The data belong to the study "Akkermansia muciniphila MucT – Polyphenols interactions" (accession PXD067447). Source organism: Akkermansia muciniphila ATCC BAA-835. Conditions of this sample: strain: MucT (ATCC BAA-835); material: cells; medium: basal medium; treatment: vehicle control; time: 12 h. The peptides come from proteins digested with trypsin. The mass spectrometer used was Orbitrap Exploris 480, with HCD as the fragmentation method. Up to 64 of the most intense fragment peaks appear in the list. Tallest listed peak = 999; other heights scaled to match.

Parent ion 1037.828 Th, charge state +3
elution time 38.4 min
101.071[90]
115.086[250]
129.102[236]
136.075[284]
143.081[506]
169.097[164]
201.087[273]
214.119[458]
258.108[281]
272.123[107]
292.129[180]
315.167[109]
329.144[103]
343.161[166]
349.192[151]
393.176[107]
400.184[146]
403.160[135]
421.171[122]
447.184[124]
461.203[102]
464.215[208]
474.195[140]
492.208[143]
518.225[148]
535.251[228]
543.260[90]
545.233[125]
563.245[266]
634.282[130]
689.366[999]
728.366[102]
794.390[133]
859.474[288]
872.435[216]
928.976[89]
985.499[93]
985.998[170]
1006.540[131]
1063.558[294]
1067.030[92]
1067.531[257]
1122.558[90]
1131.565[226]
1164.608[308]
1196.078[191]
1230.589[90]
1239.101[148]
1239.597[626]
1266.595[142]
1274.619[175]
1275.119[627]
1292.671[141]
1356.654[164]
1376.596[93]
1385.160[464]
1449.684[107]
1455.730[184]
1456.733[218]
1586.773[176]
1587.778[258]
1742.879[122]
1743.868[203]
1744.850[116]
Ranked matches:
#1 AAAEGYASEQYNLGVMYQ[+0.9840]TGFGLPKDMAK - doubtful, 15%
#2 AAAEGYASEQ[+0.9840]YNLGVMYQTGFGLPKDMAK - doubtful, 15%
#3 AAAEGYASEQYN[+0.9840]LGVMYQTGFGLPKDMAK - doubtful, 10%
Neutral mass: 3110.462 Da
Marked peaks for the leading candidate: 349.192 (y3 +MAK); 464.215 (y4 +D); 689.366 (y6 +PK); 859.474 (y8 +GL); 1006.540 (y9 +F); 1063.558 (y10 +G); 1164.608 (y11 +T); 1456.733 (y13 +YQ[+0.9840]); 1587.778 (y14 +M); 794.390 (y14++); 1743.868 (y16 +GV); 872.435 (y16++); 928.976 (y17++ +L); 985.998 (y18++ +N); 1067.531 (y19++ +Y); 1131.565 (y20++ +Q); 1196.078 (y21++ +E); 1239.597 (y22++ +S); 1275.119 (y23++ +A); 1356.654 (y24++ +Y); 1385.160 (y25++ +G); 1449.684 (y26++ +E); 143.081 (b2 +AA); 214.119 (b3 +A); 343.161 (b4 +E); 400.184 (b5 +G); 563.245 (b6 +Y); 634.282 (b7 +A); 129.102 (y1-H2O); 447.184 (y4-NH3); 1122.558 (y20-H2O++); 1230.589 (y22-H2O++); 1266.595 (y23-NH3++); 545.233 (b6-H2O); 115.086 (a2); 315.167 (a4); 535.251 (a6); 201.087 (int. AE); 258.108 (int. EQ); 272.123 (int. AAE); 292.129 (int. QY); 421.171 (int. EQY); 543.260 (int. PKDMA); 101.071 (immonium Q); 136.075 (immonium Y)